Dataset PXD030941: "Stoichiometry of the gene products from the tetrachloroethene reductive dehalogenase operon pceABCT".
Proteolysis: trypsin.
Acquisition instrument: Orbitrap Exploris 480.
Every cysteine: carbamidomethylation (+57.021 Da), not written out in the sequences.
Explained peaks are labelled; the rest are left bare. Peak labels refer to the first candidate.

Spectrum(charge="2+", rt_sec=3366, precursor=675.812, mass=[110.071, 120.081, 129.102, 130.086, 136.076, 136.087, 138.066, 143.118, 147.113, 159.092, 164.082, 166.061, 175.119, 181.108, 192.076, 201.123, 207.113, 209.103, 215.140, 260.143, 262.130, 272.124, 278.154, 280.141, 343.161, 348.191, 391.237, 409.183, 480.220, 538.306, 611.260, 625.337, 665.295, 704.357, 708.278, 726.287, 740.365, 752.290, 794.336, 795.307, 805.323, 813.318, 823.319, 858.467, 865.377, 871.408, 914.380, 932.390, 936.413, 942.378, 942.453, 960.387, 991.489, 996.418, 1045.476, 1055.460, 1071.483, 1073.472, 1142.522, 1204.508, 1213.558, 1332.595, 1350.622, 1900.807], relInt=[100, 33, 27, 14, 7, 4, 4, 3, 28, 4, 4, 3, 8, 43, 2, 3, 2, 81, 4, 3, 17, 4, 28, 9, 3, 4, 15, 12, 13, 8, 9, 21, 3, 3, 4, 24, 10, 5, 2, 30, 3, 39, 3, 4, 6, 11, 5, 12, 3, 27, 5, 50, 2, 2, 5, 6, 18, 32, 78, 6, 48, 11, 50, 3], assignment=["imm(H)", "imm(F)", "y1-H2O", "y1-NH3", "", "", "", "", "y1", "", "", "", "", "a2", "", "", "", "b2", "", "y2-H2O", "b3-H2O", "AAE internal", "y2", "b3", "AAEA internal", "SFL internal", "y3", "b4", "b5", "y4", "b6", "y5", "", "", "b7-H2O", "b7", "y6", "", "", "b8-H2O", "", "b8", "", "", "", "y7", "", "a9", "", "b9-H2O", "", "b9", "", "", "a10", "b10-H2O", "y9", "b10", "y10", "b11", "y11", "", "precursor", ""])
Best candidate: HAAEAMDSFLMK
Est. probability: 99%
Modifications: none
Elemental formula: C58H91N15O18S2
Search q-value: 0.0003
Residues whose order the peaks leave open: none